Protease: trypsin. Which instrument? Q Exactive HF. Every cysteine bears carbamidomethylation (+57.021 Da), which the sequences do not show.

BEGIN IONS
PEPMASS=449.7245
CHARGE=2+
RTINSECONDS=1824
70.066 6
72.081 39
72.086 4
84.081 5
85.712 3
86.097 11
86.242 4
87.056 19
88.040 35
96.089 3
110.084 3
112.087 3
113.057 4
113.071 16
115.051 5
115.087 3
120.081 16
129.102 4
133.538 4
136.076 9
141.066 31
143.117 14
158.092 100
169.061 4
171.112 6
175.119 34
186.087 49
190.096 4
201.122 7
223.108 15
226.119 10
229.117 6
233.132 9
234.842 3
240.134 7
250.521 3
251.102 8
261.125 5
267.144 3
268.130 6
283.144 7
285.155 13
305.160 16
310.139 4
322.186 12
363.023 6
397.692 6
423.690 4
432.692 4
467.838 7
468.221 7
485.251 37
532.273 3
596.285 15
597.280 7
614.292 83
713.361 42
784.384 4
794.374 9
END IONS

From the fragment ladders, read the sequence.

Precursor m/z 449.7245 at 2+ works out to 897.434 Da neutral mass.

y ladder, read from the C-terminal end, beginning with water plus a proton (19.018):
y1 175.119: +156.101 = R
y2 322.186: +147.067 = F
y3 485.251: +163.065 = Y
y4 614.292: +129.041 = E
y5 713.361: +99.069 = V
From the last y ion to the intact peptide (MH+): 185.08 = a gap consistent with A + N, or G + Q

In the b series, reading runs from the N-terminus and begins at a proton (1.007):
b2 186.087: +185.080 = a gap consistent with A + N, or G + Q
b3 285.155: +99.068 = V

So far the sequence reads <gap 185.080>VEYFR, with masses in place of the unread parts.

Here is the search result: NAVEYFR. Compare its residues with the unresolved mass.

NA accounts for the 185.080 gap (calc. 185.080).
The whole peptide comes to 897.434 Da, against 897.434 measured.

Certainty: near certain, 99%
Assigned peaks: a2 (158.092) | y4 (614.292) | b2 (186.087) | y5 (713.361) | imm. V (72.081) | y3 (485.251) | y1 (175.119) | a1 (87.056) | y2-NH3 (305.160) | imm. F (120.081) | y4-H2O (596.285) | internal-AV-CO (143.117) | b3 (285.155) | y2 (322.186) | imm. Y (136.076) | y3-NH3 (468.221) | internal-VE-CO (201.122) | internal-VE (229.117) | b3-NH3 (268.130) | internal-AV (171.112) | b2-NH3 (169.061) | b3-H2O (267.144) | imm. R-NH3 (112.087)